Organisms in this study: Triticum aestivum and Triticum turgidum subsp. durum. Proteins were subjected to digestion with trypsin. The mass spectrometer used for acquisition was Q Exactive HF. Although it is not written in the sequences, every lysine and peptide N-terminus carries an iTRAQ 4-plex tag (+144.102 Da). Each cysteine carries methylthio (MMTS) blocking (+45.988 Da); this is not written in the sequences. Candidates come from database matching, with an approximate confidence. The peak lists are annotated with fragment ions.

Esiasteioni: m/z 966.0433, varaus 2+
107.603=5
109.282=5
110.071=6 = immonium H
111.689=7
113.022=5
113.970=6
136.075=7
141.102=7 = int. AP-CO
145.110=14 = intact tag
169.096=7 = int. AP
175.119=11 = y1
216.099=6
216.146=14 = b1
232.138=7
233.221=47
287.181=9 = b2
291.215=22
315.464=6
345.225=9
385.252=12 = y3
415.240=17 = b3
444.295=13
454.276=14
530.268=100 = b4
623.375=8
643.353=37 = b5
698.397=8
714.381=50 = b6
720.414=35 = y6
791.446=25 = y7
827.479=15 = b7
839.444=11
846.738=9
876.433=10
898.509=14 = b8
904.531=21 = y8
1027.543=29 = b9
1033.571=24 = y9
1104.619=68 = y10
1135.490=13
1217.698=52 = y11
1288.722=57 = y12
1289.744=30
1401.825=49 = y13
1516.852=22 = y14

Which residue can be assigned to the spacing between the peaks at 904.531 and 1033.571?
Subtraction gives 129.040, which matches the residue mass of glutamate (E) (129.043).

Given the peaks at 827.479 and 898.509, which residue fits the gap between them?
The interval measures 71.030 and matches alanine (A), residue mass 71.037.

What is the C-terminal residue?
R, arginine.

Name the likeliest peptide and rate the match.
{"AAQDIALAELAPTHPIR": "99%"}

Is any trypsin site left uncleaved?
No site was missed.

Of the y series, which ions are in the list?
y1, y3, y6, y7, y8, y9, y10, y11, y12, y13 and y14.

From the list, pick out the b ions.
b1, b2, b3, b4, b5, b6, b7, b8 and b9.